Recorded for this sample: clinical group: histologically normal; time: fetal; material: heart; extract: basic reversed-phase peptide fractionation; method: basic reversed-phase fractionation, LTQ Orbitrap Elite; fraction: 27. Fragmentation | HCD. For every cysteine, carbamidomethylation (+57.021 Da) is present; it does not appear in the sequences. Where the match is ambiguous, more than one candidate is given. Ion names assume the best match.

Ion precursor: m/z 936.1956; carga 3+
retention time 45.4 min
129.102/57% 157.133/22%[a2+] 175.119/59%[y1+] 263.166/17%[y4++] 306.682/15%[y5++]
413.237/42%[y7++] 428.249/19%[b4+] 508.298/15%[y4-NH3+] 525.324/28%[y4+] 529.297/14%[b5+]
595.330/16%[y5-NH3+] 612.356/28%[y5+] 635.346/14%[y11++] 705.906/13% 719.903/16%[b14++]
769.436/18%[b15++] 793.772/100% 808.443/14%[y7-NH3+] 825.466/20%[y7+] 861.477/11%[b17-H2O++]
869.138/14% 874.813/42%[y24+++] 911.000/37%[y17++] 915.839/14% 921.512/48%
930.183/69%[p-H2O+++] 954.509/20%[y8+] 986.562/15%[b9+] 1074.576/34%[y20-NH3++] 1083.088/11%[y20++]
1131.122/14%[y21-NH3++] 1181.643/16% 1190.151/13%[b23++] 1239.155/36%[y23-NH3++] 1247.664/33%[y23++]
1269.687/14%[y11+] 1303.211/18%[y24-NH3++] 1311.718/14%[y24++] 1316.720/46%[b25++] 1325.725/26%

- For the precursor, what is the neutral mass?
  From (m/z − 1.00728) × 3 we get 2805.565 Da.

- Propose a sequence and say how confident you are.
  ALKDTLTSRPAQGVVTTLENVSPPRR (high, 99%)